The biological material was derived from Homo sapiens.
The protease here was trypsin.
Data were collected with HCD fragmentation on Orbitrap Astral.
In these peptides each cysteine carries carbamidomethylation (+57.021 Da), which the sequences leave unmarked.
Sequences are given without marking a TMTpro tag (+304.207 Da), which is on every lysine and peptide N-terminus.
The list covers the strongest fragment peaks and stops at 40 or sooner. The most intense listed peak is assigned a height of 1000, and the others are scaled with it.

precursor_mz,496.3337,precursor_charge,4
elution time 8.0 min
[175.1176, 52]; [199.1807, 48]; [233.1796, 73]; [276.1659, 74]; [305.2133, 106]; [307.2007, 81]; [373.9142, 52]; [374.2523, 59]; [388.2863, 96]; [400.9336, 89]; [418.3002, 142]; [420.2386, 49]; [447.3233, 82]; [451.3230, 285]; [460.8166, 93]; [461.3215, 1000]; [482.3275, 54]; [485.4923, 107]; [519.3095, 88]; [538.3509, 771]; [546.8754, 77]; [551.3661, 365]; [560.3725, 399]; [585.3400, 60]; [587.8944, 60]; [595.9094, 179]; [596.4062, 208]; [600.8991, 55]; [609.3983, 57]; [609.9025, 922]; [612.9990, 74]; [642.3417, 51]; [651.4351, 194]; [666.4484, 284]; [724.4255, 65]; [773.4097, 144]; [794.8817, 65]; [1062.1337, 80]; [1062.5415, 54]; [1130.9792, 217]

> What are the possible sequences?
LAKPTVIISK
Confidence: 99%
Not ruled out: none

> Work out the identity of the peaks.
461.3215,b3^2
609.9025,b6^2
538.3509,y2
560.3725,b5^2
551.3661,b5-18^2
451.3230,y1
666.4484,b7^2
651.4351,y3
418.3002,b1
305.2133,tag ion
374.2523,y4-17^2
600.8991,b6-18^2

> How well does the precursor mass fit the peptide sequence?
Calculation gives m/z 496.3353, hence an error of -3.2 ppm.